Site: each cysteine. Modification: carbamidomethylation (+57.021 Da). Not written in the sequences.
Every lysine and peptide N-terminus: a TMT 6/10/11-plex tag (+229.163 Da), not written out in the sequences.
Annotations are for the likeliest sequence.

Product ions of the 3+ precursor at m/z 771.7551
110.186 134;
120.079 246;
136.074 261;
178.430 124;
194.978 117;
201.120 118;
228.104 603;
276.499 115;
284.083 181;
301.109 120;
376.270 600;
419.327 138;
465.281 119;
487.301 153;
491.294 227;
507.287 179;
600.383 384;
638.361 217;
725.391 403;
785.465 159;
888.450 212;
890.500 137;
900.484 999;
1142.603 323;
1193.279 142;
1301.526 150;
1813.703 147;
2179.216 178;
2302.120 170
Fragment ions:
ion	m/z
b7	900.484
y1	376.270
y4	725.391
b4	600.383
b9	1142.603
imm Y	136.074
imm F	120.079
y2	491.294
y3	638.361
y5	888.450
b6	785.465
b3	487.301
internal GQD	301.109
internal LS	201.120
Rank 1: GLSIGQDIEVALYSFDK
Posterior probability: 0.99
Close rivals: none in contention
Molecular formula: C100[13C]8H171N21[15N]2O32; Monoisotopic mass: 2312.2670 Da; Mass error: -10.1 ppm; Backbone bonds with an ion: 10 of 16; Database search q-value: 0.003; From protein: Vesicle-fusing ATPase (Nsf, P46460); Species: Mus musculus; Neutral mass: 2312.243 Da; Peptide ends: one end was not made by the enzyme

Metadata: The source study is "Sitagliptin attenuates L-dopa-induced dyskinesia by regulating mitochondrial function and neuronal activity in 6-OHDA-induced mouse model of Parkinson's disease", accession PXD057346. The biological material was derived from Mus musculus. Sample conditions: run type: fraction series; material: striatum; mixed conditions: vehicle + L-dopa and sitagliptin + L-dopa; fraction: fraction 07. The proteins had been digested by trypsin. Spectra from Orbitrap Exploris 240, fragmentation method HCD.